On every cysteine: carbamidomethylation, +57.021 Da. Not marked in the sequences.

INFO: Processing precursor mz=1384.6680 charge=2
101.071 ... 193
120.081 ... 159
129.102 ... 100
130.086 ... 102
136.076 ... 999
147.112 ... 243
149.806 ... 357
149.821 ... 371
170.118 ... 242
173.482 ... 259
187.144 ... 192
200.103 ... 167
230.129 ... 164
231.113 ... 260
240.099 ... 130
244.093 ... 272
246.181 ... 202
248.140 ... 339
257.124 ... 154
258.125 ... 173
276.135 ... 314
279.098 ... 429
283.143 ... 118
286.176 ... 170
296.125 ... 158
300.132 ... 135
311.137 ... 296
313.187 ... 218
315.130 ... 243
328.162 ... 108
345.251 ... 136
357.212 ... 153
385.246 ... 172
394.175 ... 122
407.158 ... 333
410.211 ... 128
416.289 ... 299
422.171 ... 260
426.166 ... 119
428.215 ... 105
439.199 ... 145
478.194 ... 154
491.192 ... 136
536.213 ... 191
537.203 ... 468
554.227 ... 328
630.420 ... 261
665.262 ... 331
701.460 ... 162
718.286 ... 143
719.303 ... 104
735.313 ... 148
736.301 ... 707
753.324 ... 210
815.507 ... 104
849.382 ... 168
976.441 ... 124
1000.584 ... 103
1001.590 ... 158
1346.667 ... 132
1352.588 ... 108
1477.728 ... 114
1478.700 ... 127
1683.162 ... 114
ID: QFYDQALQQAVMDDDANNAK[hydroxyisobutyryl]AVVK
Estimated probability: 90%
Mods: hydroxyisobutyrylation on K20 | Calculated mass: 2767.3123 Da | Precursor mass error: +3.3 ppm | Intensity explained: 70% | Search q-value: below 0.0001 | From protein: CD81 antigen (Cd81, P35762) | Position in protein: 125-148 | Neutral mass: 2767.321 Da
Fragment matches: 101.071 is a1, 120.081 is imm F, 129.102 is y1-H2O, 130.086 is y1-NH3, 136.076 is imm Y, 147.112 is y1, 200.103 is internal-QA, 244.093 is internal-DQ, 246.181 is y2, 248.140 is a2, 257.124 is internal-QQ, 258.125 is b2-H2O, 276.135 is b2, 279.098 is internal-YD, 286.176 is internal-AK[hydroxyisobutyryl], 300.132 is internal-ANN, 313.187 is internal-QAL, 315.130 is internal-DQA, 328.162 is internal-QQA, 345.251 is y3, 385.246 is internal-K[hydroxyisobutyryl]AV, 407.158 is internal-YDQ, 416.289 is y4, 422.171 is b3-NH3, 426.166 is internal-FYD, 428.215 is internal-DQAL, 439.199 is b3, 478.194 is internal-YDQA, 536.213 is b4-H2O, 537.203 is b4-NH3, 554.227 is b4, 630.420 is y5, 665.262 is b5-NH3, 701.460 is y6, 735.313 is b6-H2O, 736.301 is b6-NH3, 753.324 is b6, 815.507 is y7, 849.382 is b7-NH3, 1000.584 is y9

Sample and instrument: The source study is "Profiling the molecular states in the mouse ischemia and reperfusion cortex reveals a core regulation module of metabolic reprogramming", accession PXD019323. Origin (species): Mus musculus. Proteolysis was carried out with trypsin. Measured on Q Exactive Plus (HCD).